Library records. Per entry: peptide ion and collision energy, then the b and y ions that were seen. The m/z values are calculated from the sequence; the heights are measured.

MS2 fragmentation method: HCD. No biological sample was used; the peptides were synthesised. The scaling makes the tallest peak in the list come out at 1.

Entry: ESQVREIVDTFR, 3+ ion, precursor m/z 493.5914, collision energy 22
175.119 / 0.02 "y1"
212.121 / 0.01 "y3²⁺"
217.082 / 0.04 "b2"
269.635 / 0.04 "y4²⁺"
319.169 / 0.18 "y5²⁺"
322.187 / 0.05 "y2"
345.140 / 0.01 "b3"
365.180 / 0.02 "b6²⁺"
375.711 / 0.02 "y6²⁺"
421.722 / 0.05 "b7²⁺"
423.235 / 0.21 "y3"
444.209 / 0.01 "b4"
471.256 / 0.02 "b8²⁺"
518.283 / 0.49 "y8²⁺"
528.770 / 0.01 "b9²⁺"
538.262 / 1.00 "y4"
567.817 / 0.28 "y9²⁺"
600.310 / 0.01 "b5"
631.846 / 0.26 "y10²⁺"
637.330 / 0.83 "y5"
675.362 / 0.12 "y11²⁺"
729.353 / 0.05 "b6"
750.414 / 0.05 "y6"
842.437 / 0.05 "b7"
879.457 / 0.02 "y7"
941.505 / 0.01 "b8"

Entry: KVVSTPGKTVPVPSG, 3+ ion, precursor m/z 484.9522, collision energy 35
163.071 / 0.06 "y2"
228.171 / 0.07 "b2"
260.124 / 1.00 "y3"
327.239 / 0.09 "b3"
359.193 / 0.01 "y4"
399.248 / 0.01 "b8²⁺"
414.271 / 0.03 "b4"
449.771 / 0.02 "b9²⁺"
456.245 / 0.01 "y5"
499.306 / 0.11 "b10²⁺"
515.319 / 0.15 "b5"
547.832 / 0.07 "b11²⁺"
597.366 / 0.06 "b12²⁺"
612.372 / 0.01 "b6"
669.393 / 0.02 "b7"
797.488 / 0.04 "b8"
898.536 / 0.01 "b9"
997.604 / 0.05 "b10"
1094.657 / 0.01 "b11"

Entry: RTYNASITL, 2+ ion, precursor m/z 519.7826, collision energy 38
132.102 / 0.32 "y1"
233.150 / 0.70 "y2"
258.156 / 0.03 "b2"
268.135 / 0.05 "b4²⁺"
303.653 / 0.03 "b5²⁺"
347.169 / 0.02 "b6²⁺"
421.219 / 0.09 "b3"
454.235 / 0.03 "b8²⁺"
535.262 / 0.27 "b4"
606.299 / 0.33 "b5"
693.331 / 1.00 "b6"
806.416 / 0.33 "b7"
907.463 / 0.07 "b8"

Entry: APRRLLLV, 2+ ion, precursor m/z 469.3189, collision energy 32
118.086 / 0.55 "y1"
169.097 / 0.06 "b2"
231.170 / 1.00 "y2"
241.153 / 0.56 "b4²⁺"
297.695 / 0.28 "b5²⁺"
325.198 / 0.10 "b3"
344.254 / 0.03 "y3"
354.237 / 0.70 "b6²⁺"
385.274 / 0.15 "y6²⁺"
410.779 / 0.88 "b7²⁺"
433.800 / 0.41 "y7²⁺"
481.299 / 0.11 "b4"
594.383 / 0.03 "b5"
613.440 / 0.26 "y5"
707.468 / 0.07 "b6"
769.541 / 0.02 "y6"
866.593 / 0.02 "y7"

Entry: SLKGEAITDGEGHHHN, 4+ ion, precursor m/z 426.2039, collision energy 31
133.061 / 0.02 "y1"
201.123 / 0.06 "b2"
270.120 / 0.30 "y2"
301.133 / 0.05 "y5²⁺"
394.165 / 0.64 "y7²⁺"
407.179 / 0.26 "y3"
451.679 / 0.45 "y8²⁺"
502.202 / 0.74 "y9²⁺"
515.282 / 0.27 "b5"
544.237 / 0.05 "y4"
586.320 / 1.00 "b6"
594.263 / 0.04 "y11²⁺"
601.259 / 0.19 "y5"
699.404 / 0.10 "b7"
787.323 / 0.23 "y7"
902.350 / 0.05 "y8"

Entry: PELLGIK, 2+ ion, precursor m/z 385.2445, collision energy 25
147.113 / 0.60 "y1"
227.103 / 0.74 "b2"
260.197 / 0.07 "y2"
317.218 / 0.25 "y3"
340.187 / 0.35 "b3"
430.302 / 0.27 "y4"
453.271 / 0.07 "b4"
510.292 / 0.31 "b5"
543.386 / 0.99 "y5"
623.376 / 0.08 "b6"
672.429 / 1.00 "y6"

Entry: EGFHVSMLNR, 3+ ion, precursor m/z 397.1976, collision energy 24
175.119 / 0.10 "y1"
187.071 / 0.01 "b2"
201.627 / 0.07 "y3²⁺"
267.147 / 0.02 "y4²⁺"
289.162 / 0.67 "y2"
310.663 / 0.01 "y5²⁺"
402.246 / 1.00 "y3"
428.727 / 0.07 "y7²⁺"
471.199 / 0.02 "b4"
502.261 / 0.03 "y8²⁺"
530.771 / 0.05 "y9²⁺"
533.286 / 0.22 "y4"
620.318 / 0.12 "y5"
657.299 / 0.01 "b6"
719.387 / 0.04 "y6"
788.340 / 0.01 "b7"

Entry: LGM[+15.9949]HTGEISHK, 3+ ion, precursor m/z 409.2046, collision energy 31
147.113 / 0.18 "y1"
171.113 / 0.09 "b2"
284.172 / 0.15 "y2"
371.204 / 0.20 "y3"
454.733 / 0.54 "y8²⁺"
455.207 / 0.11 "b4"
484.288 / 0.14 "y4"
556.761 / 1.00 "y10²⁺"
670.352 / 0.31 "y6"
742.319 / 0.12 "b7"
771.400 / 0.25 "y7"

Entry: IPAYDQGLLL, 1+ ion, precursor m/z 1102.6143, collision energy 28
211.144 / 0.04 "b2"
245.186 / 0.02 "y2"
282.181 / 0.05 "b3"
445.245 / 0.07 "b4"
543.350 / 0.06 "y5"
560.271 / 0.21 "b5"
658.377 / 0.02 "y6"
688.330 / 0.23 "b6"
745.352 / 0.60 "b7"
821.440 / 0.04 "y7"
858.436 / 1.00 "b8"
971.520 / 0.53 "b9"
989.530 / 0.21 "y9"

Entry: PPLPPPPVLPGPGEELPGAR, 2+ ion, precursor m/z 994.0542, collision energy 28
175.119 / 0.04 "y1"
195.113 / 0.06 "b2"
308.197 / 0.14 "b3"
400.230 / 0.05 "y4"
405.250 / 0.19 "b4"
502.302 / 0.04 "b5"
513.314 / 0.06 "y5"
599.355 / 0.01 "b6"
642.357 / 0.02 "y6"
743.407 / 0.20 "y15²⁺"
791.933 / 0.15 "y16²⁺"
795.476 / 0.01 "b8"
840.459 / 1.00 "y17²⁺"
897.001 / 0.06 "y18²⁺"
908.560 / 0.05 "b9"
1079.548 / 0.11 "y11"
1192.632 / 0.02 "y12"
1291.700 / 0.03 "y13"
1388.753 / 0.03 "y14"
1474.794 / 0.02 "b15"
1485.806 / 0.07 "y15"
1582.859 / 0.11 "y16"
1679.911 / 0.07 "y17"